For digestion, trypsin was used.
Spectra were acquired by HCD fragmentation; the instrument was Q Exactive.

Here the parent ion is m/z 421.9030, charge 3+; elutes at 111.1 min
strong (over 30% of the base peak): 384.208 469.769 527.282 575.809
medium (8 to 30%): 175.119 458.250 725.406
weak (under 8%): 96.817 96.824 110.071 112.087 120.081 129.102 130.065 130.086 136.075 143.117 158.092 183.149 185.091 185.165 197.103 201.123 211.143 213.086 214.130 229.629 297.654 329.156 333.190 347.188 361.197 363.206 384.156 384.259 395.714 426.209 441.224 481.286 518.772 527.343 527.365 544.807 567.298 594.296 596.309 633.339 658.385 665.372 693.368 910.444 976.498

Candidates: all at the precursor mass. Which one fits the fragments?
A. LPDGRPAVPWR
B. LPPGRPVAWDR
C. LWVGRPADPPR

A

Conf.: 0.99
What each peak is: y10^2 575.809; y9^2 527.282; y8^2 469.769; y10^3 384.208; y3 458.250; y1 175.119; y6 725.406; y3^2 229.629; y10-NH3^2 567.298; a2 183.149; int(PDGR) 426.209; y3-NH3 441.224; b2 211.143; y9-NH3^2 518.772; int(DGR) 329.156; int(PD) 213.086; y1-NH3 158.092; int(GR) 214.130; int(PDGRPA) 594.296; imm R-NH3 112.087; int(PD-CO) 185.091; y2 361.197; y6^2 363.206